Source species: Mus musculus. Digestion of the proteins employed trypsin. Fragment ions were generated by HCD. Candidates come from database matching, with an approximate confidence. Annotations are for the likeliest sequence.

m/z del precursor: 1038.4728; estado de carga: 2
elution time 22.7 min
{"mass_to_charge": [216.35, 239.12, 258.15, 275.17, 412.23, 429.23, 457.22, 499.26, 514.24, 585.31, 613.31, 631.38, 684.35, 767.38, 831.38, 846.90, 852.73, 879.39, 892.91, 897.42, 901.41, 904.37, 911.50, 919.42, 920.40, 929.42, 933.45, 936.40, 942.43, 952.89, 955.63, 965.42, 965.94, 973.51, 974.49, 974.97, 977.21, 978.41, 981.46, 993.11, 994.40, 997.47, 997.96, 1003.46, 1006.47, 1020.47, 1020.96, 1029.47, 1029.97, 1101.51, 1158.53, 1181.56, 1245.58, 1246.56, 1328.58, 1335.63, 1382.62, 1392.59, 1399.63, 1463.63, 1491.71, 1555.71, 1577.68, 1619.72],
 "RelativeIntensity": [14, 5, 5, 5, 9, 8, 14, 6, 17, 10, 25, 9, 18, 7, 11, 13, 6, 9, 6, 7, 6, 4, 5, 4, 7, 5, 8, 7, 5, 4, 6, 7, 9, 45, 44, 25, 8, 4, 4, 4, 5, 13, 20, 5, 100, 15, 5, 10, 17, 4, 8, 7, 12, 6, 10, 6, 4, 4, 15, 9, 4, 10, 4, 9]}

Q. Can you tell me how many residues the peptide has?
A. Residues: 21.

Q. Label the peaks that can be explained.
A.
258.15 y2-NH3
275.17 y2
412.23 y3
429.23 a4
457.22 b4
499.26 y4
514.24 b5
585.31 a6
613.31 b6
684.35 b7
767.38 y7-CH4SO
831.38 b8
897.42 y19-CH4SO++
920.40 y19-H2O++
929.42 y19++
965.42 b20++
1006.47 prec-CH4SO++
1029.47 prec-H2O++
1029.97 prec-NH3++
1101.51 y11
1158.53 y12
1181.56 y13-CH4SO
1245.58 b14
1392.59 y14
1399.63 y15-CH4SO
1463.63 y15
1577.68 b17
1619.72 y17

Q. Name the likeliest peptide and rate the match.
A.
1. AFTHGVAM[Oxidation]SGGGGVNM[Oxidation]ASHQK (confidence 99%)

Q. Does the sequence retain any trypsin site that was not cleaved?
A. No site was missed.